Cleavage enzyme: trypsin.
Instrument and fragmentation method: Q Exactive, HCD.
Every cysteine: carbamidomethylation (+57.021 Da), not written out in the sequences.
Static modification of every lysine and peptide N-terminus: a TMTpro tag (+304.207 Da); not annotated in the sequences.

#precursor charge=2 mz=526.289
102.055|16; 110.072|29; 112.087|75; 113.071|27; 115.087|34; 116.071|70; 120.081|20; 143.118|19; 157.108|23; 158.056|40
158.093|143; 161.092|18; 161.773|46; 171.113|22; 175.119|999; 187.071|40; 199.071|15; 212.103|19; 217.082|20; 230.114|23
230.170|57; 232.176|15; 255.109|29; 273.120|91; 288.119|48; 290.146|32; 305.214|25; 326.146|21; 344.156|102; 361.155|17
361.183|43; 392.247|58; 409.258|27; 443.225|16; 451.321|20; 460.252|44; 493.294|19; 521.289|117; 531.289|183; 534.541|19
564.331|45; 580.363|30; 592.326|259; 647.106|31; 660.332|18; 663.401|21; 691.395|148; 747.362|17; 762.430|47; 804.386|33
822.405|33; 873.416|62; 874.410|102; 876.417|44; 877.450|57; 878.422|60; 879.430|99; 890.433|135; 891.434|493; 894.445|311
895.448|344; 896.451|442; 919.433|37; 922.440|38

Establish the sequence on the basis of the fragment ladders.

For the precursor at m/z 526.289 in charge state 2+, the neutral mass is 1050.563 Da.

y ions, from the C-terminus, starting at water plus a proton (19.018):
y1 175.119: +156.101 = R
y2 290.146: +115.027 = D
y3 361.183: +71.037 = A
y4 460.252: +99.069 = V
y5 531.289: +71.037 = A
y6 660.332: +129.043 = E
End of the y ladder to MH+: 391.24 = S with the terminal +304.21

b ladder (N-terminus first), start = proton (1.007):
b1 392.247: +391.240 = S with the terminal +304.21
b2 521.289: +129.042 = E
b3 592.326: +71.037 = A
b4 691.395: +99.069 = V
b5 762.430: +71.035 = A
From the final b ion to the whole peptide (MH+ minus water): 271.13 = a gap (could be D + R, in either order)

The matched peptide is SEAVADR, calculated mass 1050.563 Da.

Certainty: 99%
Fragment matches:
102.055	imm. E
112.087	imm. R-NH3
143.118	AV-CO internal
157.108	y1-H2O+
158.093	y1-NH3+
171.113	AV internal
175.119	y1+
187.071	AD internal
273.120	y2-NH3+
290.146	y2+
305.214	cleaved tag
344.156	y3-NH3+
361.183	y3+
392.247	b1+
443.225	y4-NH3+
460.252	y4+
493.294	a2+
521.289	b2+
531.289	y5+
564.331	a3+
592.326	b3+
660.332	y6+
663.401	a4+
691.395	b4+
762.430	b5+